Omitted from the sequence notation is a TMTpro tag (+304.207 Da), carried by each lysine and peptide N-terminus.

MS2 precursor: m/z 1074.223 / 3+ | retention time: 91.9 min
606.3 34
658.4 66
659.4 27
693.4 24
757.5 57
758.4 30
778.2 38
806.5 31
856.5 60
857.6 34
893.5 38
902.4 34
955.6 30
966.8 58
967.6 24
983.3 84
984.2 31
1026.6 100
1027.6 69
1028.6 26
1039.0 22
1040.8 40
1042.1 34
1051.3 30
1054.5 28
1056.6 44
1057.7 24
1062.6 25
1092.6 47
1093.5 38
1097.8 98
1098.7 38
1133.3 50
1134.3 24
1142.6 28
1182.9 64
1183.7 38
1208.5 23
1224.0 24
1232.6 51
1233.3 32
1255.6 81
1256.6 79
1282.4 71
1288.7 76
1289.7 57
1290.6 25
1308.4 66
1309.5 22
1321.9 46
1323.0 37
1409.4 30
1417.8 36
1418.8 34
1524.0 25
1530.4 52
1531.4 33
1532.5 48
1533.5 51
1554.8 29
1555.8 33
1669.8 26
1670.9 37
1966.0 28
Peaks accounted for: y8 at 658.4 | y9 at 757.5 | y10 at 856.5 | y11 at 955.6 | y12 at 1026.6 | y14 at 1288.7 | y15 at 1417.8 | y16 at 1554.8 | y16^2+ at 778.2 | y17 at 1669.8 | y20^2+ at 983.3 | y24^2+ at 1208.5 | y26^2+ at 1308.4 | y28^2+ at 1409.4 | b3 at 606.3 | b4 at 693.4 | b5 at 806.5 | b6 at 893.5 | b14^2+ at 902.4 | b16^2+ at 1040.8 | b17^2+ at 1097.8 | b19^2+ at 1182.9 | b20^2+ at 1232.6 | b21^2+ at 1282.4 | b28^2+ at 1524.0 | b20-18^2+ or b20-17^2+ at 1224.0 | y8 isotope at 659.4 | y9 isotope at 758.4 | y10 isotope at 857.6 | y12 isotope at 1027.6 | y14 isotope at 1289.7 | y15 isotope at 1418.8 | y16 isotope at 1555.8
Rank 1: VSDSISAQ[Deamidated]YPVVDHEFDAVVVGAGGAGLR
Conf.: 55%
Not ruled out: something else (prob. 45%)
Precursor neutral mass: 3219.647 Da

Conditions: The analysed material came from Homo sapiens. Sample conditions: strain: HEK293T; material: cultured cells; extract: AHA-labelled newly synthesized proteins, streptavidin enrichment. Protease: trypsin. How were the spectra acquired? On Orbitrap Fusion Lumos, using CID. MS2 resolution: low (0.5 m/z tolerance).